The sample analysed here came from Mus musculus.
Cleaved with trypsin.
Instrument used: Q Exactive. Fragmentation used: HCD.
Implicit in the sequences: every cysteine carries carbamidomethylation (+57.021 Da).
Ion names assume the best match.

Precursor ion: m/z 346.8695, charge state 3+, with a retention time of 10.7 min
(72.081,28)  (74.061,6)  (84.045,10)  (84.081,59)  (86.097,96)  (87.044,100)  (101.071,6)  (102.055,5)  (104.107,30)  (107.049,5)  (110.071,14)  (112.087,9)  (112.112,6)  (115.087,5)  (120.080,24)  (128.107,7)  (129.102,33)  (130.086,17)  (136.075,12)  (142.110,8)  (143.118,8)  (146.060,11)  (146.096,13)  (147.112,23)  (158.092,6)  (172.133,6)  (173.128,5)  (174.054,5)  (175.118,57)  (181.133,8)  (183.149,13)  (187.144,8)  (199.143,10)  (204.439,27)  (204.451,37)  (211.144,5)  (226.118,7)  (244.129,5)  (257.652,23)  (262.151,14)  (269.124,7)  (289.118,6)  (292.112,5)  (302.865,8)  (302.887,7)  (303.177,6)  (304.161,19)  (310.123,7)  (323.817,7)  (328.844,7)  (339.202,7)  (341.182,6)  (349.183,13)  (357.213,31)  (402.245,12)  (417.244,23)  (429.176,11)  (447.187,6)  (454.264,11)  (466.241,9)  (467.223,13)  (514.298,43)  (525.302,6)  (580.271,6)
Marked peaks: 175.118 [y1]; 304.161 [y2]; 417.244 [y3]; 514.298 [y4]; 257.652 [y4^2]; 244.129 [b2]; 357.213 [b3]; 454.264 [b4]; 525.302 [b5]; 158.092 [y1-NH3]; 226.118 [b2-H2O]; 339.202 [b3-H2O]; 84.045 [imm(E-H2O)]; 84.081 [imm(K-NH3)]; 86.097 [imm(L/I)]; 102.055 [imm(E)]; 112.087 [imm(R-NH3)]
Leading candidate: KDLPAPIER
Confidence: almost certain
Calculated monoisotopic mass: 1037.5869 Da
Share of listed intensity explained: 40%
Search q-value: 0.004
Measured neutral mass: 1037.587 Da
Cleavage: one end was not made by the enzyme
Residues the ladder does not order: K1-D2